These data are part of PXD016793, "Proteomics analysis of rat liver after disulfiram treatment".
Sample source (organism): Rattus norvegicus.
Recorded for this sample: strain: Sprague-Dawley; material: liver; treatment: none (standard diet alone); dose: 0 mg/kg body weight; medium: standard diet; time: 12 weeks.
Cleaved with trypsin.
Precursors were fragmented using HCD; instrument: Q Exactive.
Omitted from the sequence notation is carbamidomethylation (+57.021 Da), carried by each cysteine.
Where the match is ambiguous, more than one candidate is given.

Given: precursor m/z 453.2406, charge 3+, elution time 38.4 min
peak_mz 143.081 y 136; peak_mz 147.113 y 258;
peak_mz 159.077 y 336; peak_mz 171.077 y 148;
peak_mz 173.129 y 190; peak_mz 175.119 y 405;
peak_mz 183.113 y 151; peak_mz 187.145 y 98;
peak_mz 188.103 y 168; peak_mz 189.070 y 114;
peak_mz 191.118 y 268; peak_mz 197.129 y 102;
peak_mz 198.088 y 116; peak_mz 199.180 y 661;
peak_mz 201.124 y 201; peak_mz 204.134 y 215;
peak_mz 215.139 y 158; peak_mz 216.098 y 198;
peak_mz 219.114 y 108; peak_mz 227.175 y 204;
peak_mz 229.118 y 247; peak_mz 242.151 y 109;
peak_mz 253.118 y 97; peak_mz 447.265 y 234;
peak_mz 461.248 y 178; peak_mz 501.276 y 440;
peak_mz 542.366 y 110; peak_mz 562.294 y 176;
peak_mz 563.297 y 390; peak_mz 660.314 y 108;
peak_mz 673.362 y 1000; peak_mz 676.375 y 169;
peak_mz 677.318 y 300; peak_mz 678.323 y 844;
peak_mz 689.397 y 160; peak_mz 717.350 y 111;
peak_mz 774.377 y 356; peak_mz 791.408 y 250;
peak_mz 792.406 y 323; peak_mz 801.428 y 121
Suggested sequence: NTVELQPESGKR [0.90]
Mods: none
Chemical formula: C56H96N18O21
Mass error: +0.2 ppm
Matched intensity: 26%
Cleavages seen: 5 of 11
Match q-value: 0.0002
Source protein: Protein phosphatase 1G (Ppm1g, F1LNI5)
Location: 506-517
Neutral mass: 1356.700 Da
Matched peaks: y1 = 175.119; a2 = 188.103; b2-18 = 198.088; b2 = 216.098; y4 = 447.265; y10-17^2 = 563.297; y6 = 673.362; y7 = 801.428